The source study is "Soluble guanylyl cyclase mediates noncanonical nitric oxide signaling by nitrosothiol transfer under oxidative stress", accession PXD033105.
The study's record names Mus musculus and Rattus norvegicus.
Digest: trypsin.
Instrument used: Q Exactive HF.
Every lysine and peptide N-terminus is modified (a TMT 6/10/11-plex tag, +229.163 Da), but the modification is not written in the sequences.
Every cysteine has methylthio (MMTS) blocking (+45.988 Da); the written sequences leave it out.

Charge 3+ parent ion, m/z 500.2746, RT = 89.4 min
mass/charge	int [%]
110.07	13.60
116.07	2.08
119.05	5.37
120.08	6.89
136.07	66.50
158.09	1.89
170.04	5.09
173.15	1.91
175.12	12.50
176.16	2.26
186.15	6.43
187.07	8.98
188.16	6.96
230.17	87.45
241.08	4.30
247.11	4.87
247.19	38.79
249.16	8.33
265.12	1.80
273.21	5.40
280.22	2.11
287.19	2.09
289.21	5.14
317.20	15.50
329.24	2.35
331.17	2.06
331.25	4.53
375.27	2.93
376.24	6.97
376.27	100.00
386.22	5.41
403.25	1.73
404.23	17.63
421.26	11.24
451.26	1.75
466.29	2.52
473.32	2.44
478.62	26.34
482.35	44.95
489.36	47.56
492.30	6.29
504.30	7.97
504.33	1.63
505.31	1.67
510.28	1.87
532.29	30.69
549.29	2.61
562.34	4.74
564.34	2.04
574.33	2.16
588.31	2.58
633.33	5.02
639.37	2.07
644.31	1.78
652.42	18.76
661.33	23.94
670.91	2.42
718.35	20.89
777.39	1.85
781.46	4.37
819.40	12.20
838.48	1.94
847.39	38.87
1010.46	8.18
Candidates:
  SSQEGEYIK | confident, 99%
Precursor error: -4.1 ppm; Explained intensity: 67%; Protein: Echinoderm microtubule-associated protein-like 4 (Eml4, A0A0G2K2Z0); Observed mass: 1497.802 Da
Interpreted peaks: 376.27 = y1, 230.17 = cleaved tag, 136.07 = imm. Y, 489.36 = y2, 847.39 = b6, 532.29 = b3, 661.33 = b4, 718.35 = b5, 652.42 = y3, 404.23 = b2, 317.20 = b1, 819.40 = a6, 187.07 = int. EG, 1010.46 = b7, 504.30 = a3, 376.24 = a2, 386.22 = b2-H2O, 289.21 = a1, 633.33 = a4, 781.46 = y4, 838.48 = y5, 644.31 = b4-NH3